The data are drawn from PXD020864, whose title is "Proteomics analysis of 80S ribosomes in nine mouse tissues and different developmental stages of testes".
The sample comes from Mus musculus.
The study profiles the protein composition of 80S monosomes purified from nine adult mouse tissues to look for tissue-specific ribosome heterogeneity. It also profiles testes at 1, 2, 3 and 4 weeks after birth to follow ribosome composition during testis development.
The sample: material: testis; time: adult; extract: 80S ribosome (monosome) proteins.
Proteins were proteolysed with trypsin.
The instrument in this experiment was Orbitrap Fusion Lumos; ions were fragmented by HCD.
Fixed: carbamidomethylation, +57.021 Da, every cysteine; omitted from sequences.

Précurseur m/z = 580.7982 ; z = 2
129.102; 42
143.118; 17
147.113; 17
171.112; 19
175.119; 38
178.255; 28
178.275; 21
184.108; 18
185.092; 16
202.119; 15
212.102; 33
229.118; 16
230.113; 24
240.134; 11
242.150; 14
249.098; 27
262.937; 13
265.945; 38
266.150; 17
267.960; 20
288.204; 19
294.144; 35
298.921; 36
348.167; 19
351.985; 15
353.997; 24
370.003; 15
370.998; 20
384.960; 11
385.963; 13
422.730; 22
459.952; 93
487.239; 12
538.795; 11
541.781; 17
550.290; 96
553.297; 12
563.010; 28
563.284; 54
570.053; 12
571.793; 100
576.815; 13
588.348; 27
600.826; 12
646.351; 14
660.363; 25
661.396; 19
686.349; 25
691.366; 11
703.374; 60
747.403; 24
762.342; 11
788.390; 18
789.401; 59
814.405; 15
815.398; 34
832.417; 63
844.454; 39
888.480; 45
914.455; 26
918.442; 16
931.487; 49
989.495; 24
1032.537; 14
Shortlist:
1. QTVEDEK(carb)LR: 90%
Modified residues: carbamylation on K7; Molecular formula: C47H81N15O19; Monoisotopic mass: 1159.5833 Da; Error: -1.3 ppm; Matched intensity: 31%; Bond coverage: 7 of 8; Observed mass: 1159.582 Da
Peak identities: precursor-H2O^2 571.793 | y6 832.417 | y5 703.374 | y7 931.487 | y1 175.119 | y6-NH3 815.398 | b2-H2O 212.102 | y4 588.348 | y7-NH3 914.455 | y5-NH3 686.349 | b2 230.113 | y2 288.204 | a2 202.119 | y6-H2O 814.405 | y8 1032.537